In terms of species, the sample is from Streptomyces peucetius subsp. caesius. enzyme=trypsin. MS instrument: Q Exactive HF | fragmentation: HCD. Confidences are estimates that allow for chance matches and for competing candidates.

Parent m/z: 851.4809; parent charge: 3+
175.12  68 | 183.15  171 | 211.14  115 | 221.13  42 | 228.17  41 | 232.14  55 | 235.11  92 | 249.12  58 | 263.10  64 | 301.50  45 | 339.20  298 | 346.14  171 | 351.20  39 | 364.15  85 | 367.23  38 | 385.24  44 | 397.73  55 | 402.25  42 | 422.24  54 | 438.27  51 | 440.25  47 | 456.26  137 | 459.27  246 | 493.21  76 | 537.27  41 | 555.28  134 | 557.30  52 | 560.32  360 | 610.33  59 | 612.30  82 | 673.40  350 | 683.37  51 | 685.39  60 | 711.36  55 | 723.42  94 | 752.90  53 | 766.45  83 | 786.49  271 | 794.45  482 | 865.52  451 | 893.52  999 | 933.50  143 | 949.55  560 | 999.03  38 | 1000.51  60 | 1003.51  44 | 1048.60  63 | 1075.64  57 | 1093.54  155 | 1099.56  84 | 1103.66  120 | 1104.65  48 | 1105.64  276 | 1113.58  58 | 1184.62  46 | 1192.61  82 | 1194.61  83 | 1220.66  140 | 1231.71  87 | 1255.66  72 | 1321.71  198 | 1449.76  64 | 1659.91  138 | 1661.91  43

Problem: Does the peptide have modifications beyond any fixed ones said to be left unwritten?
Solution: No, there is none to report.

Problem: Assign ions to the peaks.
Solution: 175.12 [y1], 232.14 [y2], 402.25 [y4], 459.27 [y5], 560.32 [y6], 673.40 [y7], 786.49 [y8], 949.55 [y9], 1105.64 [y11], 1220.66 [y12], 1321.71 [y13], 1659.91 [y16], 456.26 [b4], 610.33 [b6], 723.42 [b7], 794.45 [b8], 397.73 [b8 2+], 893.52 [b9], 1103.66 [b11], 1231.71 [b12], 752.90 [b15 2+], 865.52 [a9], 183.15 [int PL-CO], 211.14 [int PL], 339.20 [int PLQ], 385.24 [int LITG], 438.27 [int VPLQ], 440.25 [int PLQT], 555.28 [int PLQTD]

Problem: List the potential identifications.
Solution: VRAEPGLAVPLQTDGVYLITGGLGR
Posterior probability: 99%

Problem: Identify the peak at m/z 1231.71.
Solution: Ion: b12. m/z: 1231.71. Corresponds to the first 12 residues (VRAEPGLAVPLQ), charge 1+.

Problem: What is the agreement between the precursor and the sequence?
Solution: Error +3.4 ppm vs. calculated m/z 851.4780.

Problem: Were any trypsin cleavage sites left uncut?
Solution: n = 1; after R2.

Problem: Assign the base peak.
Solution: What appears at m/z 893.52 is b9, namely the first 9 residues (VRAEPGLAV), charge 1+.